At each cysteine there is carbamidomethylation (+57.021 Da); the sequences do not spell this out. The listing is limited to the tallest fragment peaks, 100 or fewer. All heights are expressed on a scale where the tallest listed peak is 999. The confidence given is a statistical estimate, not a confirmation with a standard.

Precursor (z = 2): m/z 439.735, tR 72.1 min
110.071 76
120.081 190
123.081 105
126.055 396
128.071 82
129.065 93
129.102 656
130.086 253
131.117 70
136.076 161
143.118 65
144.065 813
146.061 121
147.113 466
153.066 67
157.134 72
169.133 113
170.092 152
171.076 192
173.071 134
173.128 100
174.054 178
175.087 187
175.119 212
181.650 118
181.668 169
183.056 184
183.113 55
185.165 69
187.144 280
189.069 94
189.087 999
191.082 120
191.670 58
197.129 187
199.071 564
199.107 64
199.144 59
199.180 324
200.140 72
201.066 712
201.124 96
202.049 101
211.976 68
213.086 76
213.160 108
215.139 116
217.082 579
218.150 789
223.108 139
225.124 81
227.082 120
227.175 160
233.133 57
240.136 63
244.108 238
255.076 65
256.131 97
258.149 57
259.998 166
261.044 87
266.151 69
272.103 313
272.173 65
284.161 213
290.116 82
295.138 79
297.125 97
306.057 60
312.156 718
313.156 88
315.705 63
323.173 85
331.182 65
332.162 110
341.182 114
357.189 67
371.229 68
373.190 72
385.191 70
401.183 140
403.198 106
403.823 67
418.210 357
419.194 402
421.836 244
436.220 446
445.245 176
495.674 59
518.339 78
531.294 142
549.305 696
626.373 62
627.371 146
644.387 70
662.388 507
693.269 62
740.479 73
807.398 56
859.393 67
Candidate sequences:
#1 DTLLW[+31.9898]AK (good)
Mods: dioxidation on W5
Monoisotopic mass: 877.4545 Da
Explained intensity: 43%
Backbone bonds with an ion: 5 of 6
Taxon: Mycobacterium tuberculosis
Neutral mass: 877.455 Da
Annotation: 129.102 y1-H2O; 130.086 y1-NH3; 147.113 y1; 189.087 a2; 199.071 b2-H2O; 200.140 y2-H2O; 201.124 y2-NH3; 217.082 b2; 218.150 y2; 312.156 b3-H2O; 403.198 internal-LW[+31.9898]A; 418.210 y3-H2O; 419.194 y3-NH3; 436.220 y3; 445.245 internal-LLW[+31.9898]; 531.294 y4-H2O; 549.305 y4; 662.388 y5

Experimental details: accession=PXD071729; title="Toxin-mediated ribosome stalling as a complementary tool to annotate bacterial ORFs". The sample was prepared from Mycobacterium tuberculosis H37Rv. Proteins were digested with trypsin. MS instrument: Orbitrap Eclipse.